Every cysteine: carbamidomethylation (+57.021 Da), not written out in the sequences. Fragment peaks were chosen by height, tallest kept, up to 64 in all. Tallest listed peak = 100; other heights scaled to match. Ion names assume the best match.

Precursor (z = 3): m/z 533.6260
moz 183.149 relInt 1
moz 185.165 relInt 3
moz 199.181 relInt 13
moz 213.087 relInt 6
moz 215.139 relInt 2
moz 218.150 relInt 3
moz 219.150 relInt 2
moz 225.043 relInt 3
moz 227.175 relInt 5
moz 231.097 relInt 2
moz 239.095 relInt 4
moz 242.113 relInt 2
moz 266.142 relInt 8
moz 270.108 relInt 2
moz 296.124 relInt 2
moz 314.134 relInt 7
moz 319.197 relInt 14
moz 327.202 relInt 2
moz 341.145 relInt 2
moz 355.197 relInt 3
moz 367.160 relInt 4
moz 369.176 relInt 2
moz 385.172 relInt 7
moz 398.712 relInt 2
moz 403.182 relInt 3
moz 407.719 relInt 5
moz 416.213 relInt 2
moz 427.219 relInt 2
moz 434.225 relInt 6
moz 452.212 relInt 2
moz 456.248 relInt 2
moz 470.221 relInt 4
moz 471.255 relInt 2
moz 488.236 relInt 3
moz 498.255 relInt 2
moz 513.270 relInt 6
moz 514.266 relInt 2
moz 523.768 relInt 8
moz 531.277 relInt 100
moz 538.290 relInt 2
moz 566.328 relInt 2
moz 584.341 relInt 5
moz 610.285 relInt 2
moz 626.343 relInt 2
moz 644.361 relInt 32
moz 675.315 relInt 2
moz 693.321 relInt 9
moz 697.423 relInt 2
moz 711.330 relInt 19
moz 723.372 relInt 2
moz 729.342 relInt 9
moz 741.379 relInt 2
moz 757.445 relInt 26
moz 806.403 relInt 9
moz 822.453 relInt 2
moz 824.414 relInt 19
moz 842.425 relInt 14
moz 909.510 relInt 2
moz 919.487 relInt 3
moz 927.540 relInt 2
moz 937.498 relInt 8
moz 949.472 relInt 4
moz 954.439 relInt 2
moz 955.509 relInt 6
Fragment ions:
- y2, 218.150
- y3, 319.197
- y4, 434.225
- y5, 531.277
- y5++, 266.142
- y6, 644.361
- y7, 757.445
- b4, 488.236
- b7, 729.342
- b8, 842.425
- b9, 955.509
- y4-H2O, 416.213
- y5-H2O, 513.270
- b3-H2O, 369.176
- b4-H2O, 470.221
- b7-H2O, 711.330
- b8-H2O, 824.414
- b9-H2O, 937.498
- a2, 231.097
- internal II-CO, 199.181
- internal PD, 213.087
- internal II, 227.175
- internal PSG, 242.113
- internal PDT-H2O, 296.124
- internal PDT, 314.134
- internal KTP, 327.202
- internal PSGI, 355.197
- internal PDTA, 385.172
- internal IPDT, 427.219
- internal EKTP, 456.248
Peptide: EEKTPSGIIIPDTAK - confident
Chemical formula: C70H119N17O25
Theoretical neutral mass: 1597.8563 Da
Mass error: -0.1 ppm
Matched intensity: 77%
Bond coverage: 8 of 14
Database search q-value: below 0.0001
From protein: Co-chaperonin GroES (groES, O67942)
Protein positions: 19-33
Organism: Aquifex aeolicus
Observed mass: 1597.856 Da
Order not fixed by the main ion series: E1-T4, P5-G7, A14-K15

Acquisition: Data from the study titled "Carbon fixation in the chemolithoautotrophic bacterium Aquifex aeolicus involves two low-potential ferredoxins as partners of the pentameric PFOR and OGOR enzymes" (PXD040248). The biological source of the sample is Aquifex aeolicus. Conditions of this sample: strain: VF5; material: cells; medium: SME mineral medium with H2/CO2 and thiosulfate; time: late exponential phase; extract: soluble fraction. Protease used: trypsin. Spectra from Q Exactive, fragmentation method HCD.